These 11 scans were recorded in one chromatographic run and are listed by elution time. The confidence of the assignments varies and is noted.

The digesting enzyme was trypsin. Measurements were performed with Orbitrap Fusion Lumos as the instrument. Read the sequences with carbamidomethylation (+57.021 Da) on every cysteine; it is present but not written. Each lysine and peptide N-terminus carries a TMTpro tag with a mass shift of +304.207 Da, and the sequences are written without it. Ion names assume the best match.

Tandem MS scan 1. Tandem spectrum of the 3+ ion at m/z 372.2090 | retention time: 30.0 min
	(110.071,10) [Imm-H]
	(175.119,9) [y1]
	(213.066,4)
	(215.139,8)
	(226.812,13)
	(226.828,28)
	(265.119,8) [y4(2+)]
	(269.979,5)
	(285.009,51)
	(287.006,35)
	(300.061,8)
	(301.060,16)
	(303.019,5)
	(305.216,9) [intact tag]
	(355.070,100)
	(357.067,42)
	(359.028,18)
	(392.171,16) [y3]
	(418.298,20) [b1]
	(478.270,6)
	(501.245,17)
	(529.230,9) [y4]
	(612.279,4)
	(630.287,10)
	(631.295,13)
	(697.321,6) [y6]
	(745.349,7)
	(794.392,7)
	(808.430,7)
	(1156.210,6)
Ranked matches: {"LPAHGCR": "70%"}

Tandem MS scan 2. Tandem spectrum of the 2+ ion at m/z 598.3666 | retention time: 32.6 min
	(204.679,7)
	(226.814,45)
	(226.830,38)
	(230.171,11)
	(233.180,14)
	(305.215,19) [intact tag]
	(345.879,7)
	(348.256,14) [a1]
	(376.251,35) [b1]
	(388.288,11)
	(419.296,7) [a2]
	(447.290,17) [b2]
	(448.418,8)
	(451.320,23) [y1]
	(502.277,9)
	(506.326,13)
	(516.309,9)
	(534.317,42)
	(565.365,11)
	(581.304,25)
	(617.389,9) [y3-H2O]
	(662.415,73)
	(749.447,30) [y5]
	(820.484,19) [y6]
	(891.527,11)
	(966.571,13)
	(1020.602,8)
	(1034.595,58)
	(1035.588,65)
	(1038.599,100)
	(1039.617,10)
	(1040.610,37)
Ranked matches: {"AAGGSPK": "45%"}

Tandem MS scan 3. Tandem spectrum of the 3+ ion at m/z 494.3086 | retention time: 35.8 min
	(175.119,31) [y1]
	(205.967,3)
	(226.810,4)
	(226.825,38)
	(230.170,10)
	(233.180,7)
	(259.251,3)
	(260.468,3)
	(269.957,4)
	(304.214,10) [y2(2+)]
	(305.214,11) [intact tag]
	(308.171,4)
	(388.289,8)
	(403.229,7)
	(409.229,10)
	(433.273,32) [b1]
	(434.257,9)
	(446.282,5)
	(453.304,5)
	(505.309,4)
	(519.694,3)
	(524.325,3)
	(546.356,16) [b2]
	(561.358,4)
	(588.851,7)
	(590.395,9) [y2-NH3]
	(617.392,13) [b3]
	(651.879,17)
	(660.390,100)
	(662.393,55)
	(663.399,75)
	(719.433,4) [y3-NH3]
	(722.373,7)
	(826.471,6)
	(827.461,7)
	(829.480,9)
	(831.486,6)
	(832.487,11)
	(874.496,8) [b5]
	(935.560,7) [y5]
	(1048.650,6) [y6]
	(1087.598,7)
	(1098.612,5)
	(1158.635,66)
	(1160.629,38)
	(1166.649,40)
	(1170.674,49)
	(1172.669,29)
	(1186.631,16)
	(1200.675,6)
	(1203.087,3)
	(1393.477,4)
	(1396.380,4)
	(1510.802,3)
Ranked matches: {"QLAQEKR": "75%"}

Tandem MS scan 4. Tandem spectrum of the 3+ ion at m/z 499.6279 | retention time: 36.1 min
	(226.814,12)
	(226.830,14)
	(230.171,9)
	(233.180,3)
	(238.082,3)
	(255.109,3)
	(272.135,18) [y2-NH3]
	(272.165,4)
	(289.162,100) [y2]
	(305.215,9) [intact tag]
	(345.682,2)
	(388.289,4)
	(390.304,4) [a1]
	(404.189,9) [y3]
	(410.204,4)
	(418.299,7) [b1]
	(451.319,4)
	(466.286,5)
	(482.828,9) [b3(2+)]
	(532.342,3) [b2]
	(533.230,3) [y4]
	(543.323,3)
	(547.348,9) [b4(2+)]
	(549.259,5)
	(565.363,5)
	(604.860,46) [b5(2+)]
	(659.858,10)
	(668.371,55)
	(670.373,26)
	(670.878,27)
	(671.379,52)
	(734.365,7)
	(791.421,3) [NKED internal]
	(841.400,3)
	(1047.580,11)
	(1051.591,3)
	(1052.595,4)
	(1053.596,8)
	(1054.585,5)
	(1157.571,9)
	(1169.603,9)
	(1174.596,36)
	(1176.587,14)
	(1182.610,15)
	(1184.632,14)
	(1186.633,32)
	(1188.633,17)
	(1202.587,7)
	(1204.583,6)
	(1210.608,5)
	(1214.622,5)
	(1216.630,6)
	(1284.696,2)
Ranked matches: {"LNKEDNR": "80%"}

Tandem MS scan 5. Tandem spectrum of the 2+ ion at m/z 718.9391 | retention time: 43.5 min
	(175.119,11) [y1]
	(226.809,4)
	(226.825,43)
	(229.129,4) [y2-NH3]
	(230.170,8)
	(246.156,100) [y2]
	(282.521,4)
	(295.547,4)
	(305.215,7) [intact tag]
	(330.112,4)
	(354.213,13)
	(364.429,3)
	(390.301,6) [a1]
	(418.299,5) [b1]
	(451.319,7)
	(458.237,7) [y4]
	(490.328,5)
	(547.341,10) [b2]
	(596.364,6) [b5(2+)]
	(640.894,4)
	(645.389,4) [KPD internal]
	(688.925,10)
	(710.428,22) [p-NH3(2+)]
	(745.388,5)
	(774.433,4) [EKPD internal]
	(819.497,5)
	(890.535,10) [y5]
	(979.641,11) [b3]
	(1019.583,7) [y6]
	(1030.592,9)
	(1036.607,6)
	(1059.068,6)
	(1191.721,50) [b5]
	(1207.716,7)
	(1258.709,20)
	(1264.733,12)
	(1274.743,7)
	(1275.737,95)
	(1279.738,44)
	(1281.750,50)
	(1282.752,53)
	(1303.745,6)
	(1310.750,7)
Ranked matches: {"LEKPDAR": "60%"}

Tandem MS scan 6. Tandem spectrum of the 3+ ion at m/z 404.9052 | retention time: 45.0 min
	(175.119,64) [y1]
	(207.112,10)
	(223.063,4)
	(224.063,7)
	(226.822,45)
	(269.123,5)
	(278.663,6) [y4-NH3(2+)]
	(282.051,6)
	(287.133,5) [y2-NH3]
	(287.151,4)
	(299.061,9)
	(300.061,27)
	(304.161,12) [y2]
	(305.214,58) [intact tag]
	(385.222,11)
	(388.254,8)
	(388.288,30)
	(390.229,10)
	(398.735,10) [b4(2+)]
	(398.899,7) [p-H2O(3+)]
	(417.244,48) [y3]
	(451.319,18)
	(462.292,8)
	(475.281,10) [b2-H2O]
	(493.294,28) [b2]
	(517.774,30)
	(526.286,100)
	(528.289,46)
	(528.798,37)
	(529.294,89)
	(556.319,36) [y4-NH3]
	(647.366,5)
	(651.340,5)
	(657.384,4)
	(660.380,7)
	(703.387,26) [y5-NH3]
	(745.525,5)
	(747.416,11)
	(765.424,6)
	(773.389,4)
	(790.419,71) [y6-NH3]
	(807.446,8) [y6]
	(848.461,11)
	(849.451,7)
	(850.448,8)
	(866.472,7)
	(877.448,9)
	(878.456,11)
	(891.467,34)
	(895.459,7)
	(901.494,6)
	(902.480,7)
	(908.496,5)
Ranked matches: {"TSFRLER": "90%"}
Modifications: only the fixed ones; Elemental formula: C47[13C]7H90N14[15N]2O15; Backbone bonds with an ion: 5 of 6

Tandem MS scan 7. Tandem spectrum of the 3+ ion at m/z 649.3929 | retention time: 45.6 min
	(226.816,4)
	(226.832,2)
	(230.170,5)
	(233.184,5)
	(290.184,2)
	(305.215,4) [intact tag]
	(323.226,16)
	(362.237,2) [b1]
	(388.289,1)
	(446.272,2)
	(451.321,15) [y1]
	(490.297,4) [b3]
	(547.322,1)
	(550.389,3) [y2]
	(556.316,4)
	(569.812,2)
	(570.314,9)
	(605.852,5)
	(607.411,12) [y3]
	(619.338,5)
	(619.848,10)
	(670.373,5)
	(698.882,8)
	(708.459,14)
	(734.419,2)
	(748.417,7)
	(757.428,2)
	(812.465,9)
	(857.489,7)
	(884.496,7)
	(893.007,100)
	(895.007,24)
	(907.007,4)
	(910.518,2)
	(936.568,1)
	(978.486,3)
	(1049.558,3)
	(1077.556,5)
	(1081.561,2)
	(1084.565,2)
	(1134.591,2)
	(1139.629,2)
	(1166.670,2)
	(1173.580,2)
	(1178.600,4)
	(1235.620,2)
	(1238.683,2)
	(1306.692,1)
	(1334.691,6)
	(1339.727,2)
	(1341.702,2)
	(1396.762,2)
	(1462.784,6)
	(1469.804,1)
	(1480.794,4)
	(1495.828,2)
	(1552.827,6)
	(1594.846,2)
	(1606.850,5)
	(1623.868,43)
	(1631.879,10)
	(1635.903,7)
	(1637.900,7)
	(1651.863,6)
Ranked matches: {"GAGLGGPVGAALNGVK": "30%"}

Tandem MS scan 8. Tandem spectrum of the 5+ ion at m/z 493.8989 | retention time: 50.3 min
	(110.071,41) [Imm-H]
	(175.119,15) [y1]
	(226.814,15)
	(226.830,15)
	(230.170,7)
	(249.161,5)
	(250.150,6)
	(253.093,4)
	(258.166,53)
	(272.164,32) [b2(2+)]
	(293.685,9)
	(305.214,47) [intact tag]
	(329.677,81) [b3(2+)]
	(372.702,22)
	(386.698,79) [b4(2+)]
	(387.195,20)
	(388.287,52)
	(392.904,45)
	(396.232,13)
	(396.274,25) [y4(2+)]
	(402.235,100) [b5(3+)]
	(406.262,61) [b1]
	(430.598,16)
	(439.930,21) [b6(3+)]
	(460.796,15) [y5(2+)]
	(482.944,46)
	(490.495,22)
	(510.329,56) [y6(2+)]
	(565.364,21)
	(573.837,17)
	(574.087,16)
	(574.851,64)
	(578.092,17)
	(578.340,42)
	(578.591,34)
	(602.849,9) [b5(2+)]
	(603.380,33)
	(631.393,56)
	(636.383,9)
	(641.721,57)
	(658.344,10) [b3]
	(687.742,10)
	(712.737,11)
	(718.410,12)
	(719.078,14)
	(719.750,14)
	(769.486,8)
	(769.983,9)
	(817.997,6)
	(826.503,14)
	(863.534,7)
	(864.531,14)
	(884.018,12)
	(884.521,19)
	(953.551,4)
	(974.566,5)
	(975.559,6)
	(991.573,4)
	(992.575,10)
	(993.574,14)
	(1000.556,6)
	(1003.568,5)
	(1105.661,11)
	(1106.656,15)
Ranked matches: {"THDNKLQVEAIKR selected as M+1": "75%"}

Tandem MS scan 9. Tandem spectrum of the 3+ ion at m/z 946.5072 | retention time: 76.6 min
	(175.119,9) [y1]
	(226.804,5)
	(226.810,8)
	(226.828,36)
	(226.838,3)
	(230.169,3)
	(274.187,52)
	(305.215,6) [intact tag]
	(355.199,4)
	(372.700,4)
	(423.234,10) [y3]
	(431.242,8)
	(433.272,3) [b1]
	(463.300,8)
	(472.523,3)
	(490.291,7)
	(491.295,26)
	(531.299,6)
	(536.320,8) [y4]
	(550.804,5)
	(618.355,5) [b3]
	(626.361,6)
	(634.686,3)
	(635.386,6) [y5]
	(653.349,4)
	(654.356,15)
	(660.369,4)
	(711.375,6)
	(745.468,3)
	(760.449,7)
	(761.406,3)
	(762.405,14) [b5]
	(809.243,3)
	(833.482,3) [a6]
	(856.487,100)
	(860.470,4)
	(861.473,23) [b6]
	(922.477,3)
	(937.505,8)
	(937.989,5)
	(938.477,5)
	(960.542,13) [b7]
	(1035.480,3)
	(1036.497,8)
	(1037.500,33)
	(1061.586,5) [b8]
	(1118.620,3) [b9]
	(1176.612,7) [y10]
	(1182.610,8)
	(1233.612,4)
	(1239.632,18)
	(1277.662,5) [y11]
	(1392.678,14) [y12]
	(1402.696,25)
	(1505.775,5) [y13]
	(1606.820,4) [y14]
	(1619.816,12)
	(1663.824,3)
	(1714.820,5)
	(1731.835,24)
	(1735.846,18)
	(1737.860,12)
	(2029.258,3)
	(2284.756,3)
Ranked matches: {"QNASGVVTGLTIDTGNNQQVLFTR": "99%"}
Modifications: only the fixed ones; Elemental formula: C115[13C]7H202N34[15N]2O41; Backbone bonds with an ion: 16 of 23
Probably co-isolated: WYGPNDPVSLADVR, 2+, precursor 946.99. Ions: y2 274.187, b2 654.356, y6 660.369, b3 711.375, y8 856.487, b5 922.477, b6 1037.500, y11 1182.610, y12 1239.632, y13 1402.696

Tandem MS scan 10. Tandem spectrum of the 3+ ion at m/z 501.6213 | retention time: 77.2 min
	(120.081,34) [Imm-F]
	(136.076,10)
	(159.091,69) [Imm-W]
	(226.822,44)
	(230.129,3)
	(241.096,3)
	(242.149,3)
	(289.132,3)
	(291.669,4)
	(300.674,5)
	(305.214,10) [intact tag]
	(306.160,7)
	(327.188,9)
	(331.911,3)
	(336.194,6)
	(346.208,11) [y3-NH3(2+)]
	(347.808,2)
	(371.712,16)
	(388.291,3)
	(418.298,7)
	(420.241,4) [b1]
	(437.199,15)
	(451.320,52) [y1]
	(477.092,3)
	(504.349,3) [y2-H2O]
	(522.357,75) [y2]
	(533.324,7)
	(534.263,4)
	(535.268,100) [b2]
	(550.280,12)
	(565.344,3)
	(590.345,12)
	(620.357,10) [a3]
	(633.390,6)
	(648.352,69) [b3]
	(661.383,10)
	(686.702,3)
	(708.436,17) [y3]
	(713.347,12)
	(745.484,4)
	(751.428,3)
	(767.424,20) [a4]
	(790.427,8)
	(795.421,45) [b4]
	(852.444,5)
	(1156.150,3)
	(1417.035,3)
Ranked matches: {"DDIFWAK": "99%"}
Modifications: only the fixed ones; Elemental formula: C59[13C]14H109N11[15N]4O18; Backbone bonds with an ion: 6 of 6

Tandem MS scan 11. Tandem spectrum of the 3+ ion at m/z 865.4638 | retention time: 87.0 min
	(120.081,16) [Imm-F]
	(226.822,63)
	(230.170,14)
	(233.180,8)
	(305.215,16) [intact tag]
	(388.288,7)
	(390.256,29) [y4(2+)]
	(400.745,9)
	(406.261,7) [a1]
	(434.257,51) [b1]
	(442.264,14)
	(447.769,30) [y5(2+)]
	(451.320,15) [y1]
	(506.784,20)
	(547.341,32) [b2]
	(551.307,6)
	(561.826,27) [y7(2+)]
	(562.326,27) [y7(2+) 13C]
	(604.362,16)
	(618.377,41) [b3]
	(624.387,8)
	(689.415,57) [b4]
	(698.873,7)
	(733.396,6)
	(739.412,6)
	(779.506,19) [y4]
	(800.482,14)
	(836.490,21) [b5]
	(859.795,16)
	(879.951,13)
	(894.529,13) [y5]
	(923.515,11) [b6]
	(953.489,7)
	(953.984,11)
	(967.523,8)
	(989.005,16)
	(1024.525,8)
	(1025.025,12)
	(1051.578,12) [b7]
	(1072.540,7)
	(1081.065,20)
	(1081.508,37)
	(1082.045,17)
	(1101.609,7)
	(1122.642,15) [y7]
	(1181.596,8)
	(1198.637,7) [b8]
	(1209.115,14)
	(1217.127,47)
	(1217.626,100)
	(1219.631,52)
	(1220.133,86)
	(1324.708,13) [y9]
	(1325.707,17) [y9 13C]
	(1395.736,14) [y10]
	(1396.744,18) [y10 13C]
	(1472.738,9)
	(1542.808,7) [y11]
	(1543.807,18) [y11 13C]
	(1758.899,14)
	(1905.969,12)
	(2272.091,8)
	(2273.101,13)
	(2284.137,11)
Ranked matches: {"ELAAFSQFASDLDDATRK selected as M+1": "90%"}
Modifications: only the fixed ones; Elemental formula: C102[13C]14H183N25[15N]4O37; Backbone bonds with an ion: 13 of 17